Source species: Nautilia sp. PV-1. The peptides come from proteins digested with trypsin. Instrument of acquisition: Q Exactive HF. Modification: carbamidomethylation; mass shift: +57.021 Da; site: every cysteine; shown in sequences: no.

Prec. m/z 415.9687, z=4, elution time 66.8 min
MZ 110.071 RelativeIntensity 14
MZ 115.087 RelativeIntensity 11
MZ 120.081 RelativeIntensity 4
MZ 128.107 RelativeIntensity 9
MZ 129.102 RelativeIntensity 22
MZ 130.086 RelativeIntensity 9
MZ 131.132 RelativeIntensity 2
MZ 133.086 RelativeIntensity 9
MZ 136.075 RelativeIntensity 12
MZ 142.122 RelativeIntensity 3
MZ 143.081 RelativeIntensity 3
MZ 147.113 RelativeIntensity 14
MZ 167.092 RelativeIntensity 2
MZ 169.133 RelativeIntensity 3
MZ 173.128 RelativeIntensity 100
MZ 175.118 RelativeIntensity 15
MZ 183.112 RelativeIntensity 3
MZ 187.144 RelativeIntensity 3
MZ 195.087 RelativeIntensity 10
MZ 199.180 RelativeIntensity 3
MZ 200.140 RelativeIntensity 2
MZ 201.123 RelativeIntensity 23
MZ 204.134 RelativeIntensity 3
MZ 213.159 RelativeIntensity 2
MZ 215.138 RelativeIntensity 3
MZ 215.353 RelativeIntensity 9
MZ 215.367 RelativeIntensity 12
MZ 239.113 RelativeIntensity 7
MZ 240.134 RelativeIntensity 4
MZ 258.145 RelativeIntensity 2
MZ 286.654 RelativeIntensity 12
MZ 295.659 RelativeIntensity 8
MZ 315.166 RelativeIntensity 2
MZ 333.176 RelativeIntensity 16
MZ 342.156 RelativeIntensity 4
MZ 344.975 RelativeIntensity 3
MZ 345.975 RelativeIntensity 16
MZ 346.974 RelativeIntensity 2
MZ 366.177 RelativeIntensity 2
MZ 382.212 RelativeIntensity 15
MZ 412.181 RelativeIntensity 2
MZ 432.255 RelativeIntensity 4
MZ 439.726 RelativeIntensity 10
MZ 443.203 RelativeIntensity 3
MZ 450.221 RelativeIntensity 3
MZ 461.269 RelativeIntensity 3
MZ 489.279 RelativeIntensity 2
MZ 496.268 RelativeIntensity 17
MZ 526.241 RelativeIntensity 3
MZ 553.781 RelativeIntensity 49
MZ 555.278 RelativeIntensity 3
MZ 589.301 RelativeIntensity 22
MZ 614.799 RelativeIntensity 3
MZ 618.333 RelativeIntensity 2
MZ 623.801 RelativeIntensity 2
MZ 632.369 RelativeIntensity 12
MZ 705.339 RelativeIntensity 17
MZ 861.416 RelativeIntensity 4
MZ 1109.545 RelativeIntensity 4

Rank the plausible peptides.
SILTHGFTVDEKGEK
Estimated confidence: 0.99

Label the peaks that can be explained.
* 110.07 = Imm-H
* 120.08 = Imm-F
* 129.10 = y1-H2O
* 130.09 = y1-NH3
* 147.11 = y1
* 167.09 = y3^2
* 173.13 = a2
* 183.11 = b2-H2O
* 187.14 = int(LT-CO)
* 195.09 = int(HG)
* 201.12 = b2
* 215.14 = int(LT)
* 239.11 = int(TH)
* 258.15 = y2-H2O
* 286.65 = y5-H2O^2
* 295.66 = y5^2
* 315.17 = y3-H2O
* 333.18 = y3
* 342.16 = int(HGF)
* 443.20 = int(THGF)
* 461.27 = y4
* 555.28 = y10^2
* 614.80 = y11-H2O^2
* 623.80 = y11^2
* 705.34 = y6
* 1109.55 = y10

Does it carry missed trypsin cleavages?
1, after K12.

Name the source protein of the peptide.
Isoleucine--tRNA ligase (ileS, B9L8Z9, Nautilia profundicola), residues 591 to 605.